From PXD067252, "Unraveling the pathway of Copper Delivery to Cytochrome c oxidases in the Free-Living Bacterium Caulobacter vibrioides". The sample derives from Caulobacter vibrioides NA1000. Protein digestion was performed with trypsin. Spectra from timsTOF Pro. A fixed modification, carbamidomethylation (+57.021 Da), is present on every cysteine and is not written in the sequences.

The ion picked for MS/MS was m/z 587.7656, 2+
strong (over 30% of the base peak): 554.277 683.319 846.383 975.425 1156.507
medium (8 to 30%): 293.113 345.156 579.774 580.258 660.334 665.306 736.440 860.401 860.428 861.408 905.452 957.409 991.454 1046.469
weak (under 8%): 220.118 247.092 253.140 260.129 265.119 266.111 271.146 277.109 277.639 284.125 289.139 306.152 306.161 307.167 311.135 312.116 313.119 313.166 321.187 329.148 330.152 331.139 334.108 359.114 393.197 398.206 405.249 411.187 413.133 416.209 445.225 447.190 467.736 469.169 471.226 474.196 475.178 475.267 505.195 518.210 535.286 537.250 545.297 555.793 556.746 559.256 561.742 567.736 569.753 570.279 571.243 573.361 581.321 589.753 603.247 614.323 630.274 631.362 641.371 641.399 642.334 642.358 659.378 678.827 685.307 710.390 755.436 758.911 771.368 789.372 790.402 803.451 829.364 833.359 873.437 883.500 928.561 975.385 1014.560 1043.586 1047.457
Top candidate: QAEYETFMR, 99%
Modified residues: none
Monoisotopic mass: 1173.5125 Da
Share of listed intensity explained: 37%
Backbone bonds with an ion: 6 of 8
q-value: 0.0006
Peak identities:
ion	m/z
y(4) 2+	277.639
y(2)	306.161
b(3)-H2O	311.135
b(3)-NH3	312.116
b(3)	329.148
b(4)-H2O	474.196
b(4)-NH3	475.178
y(4)-NH3	537.250
y(4)	554.277
b(5)-H2O	603.247
y(5)-H2O	665.306
y(5)	683.319
y(6)-NH3	829.364
y(6)	846.383
y(7)-H2O	957.409
y(7)	975.425
y(8)	1046.469